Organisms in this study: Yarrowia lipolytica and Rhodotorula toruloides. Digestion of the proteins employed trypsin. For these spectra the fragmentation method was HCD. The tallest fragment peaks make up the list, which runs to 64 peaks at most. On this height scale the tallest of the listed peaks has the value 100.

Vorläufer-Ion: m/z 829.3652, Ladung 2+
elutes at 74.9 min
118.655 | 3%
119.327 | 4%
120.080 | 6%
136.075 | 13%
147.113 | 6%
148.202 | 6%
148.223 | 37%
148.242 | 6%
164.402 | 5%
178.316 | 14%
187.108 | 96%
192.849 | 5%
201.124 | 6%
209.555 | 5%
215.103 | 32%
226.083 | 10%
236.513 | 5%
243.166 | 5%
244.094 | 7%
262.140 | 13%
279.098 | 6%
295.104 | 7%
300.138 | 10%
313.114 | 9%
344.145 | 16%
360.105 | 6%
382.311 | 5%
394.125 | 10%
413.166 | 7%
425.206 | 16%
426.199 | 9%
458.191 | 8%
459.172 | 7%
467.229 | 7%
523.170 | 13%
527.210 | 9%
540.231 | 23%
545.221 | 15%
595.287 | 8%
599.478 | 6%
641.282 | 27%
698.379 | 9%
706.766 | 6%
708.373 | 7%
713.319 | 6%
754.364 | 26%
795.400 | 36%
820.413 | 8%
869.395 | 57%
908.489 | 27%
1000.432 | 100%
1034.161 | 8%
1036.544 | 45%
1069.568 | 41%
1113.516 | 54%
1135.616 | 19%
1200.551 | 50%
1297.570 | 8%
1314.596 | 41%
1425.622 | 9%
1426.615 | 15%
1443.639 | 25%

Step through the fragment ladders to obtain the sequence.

At charge 2+, a precursor m/z of 829.3652 gives a neutral mass of 1656.716 Da.

Reading the y ions from the C-terminus, with water plus a proton (19.018) as the start:
y1 147.113: +128.095 = K
y2 262.140: +115.027 = D
y3 425.206: +163.066 = Y
y4 540.231: +115.025 = D
y5 641.282: +101.051 = T
y6 754.364: +113.082 = L/I
y7 869.395: +115.031 = D
y8 1000.432: +131.037 = M
y9 1113.516: +113.084 = L/I
y10 1200.551: +87.035 = S
y11 1314.596: +114.045 = N
y12 1443.639: +129.043 = E
What is left from the last y ion to MH+: 214.08 = a gap that may be D + V (this step gives no order)

b ladder, starting at 1.007 for a proton, read from the N-terminus:
b2 215.103: +214.096 = a gap that may be D + V (this step gives no order)
b3 344.145: +129.042 = E
b4 458.191: +114.046 = N
b5 545.221: +87.030 = S

Result: [214.096]ENSLMDLTDYDK, incomplete where a mass is shown. Read L as L or I.

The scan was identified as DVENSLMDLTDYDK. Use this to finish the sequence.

214.096: DV, 214.095 by calculation
Calculated mass 1656.719 Da; observed 1656.716 Da.

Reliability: 99%
Fragment ions:
1000.432  y8
187.108  a2
869.395  y7
1113.516  y9
1200.551  y10
1314.596  y11
215.103  b2
641.282  y5
754.364  y6
1443.639  y12
540.231  y4
344.145  b3
425.206  y3
1426.615  y12-NH3
545.221  b5
262.140  y2
136.075  imm(Y)
226.083  internal EN-H2O
394.125  internal DYD
527.210  b5-H2O
1425.622  y12-H2O
426.199  y7-H2O 2+
1297.570  y11-NH3
458.191  b4
244.094  internal EN
201.124  internal SL
279.098  internal DY
713.319  y12-H2O 2+
147.113  y1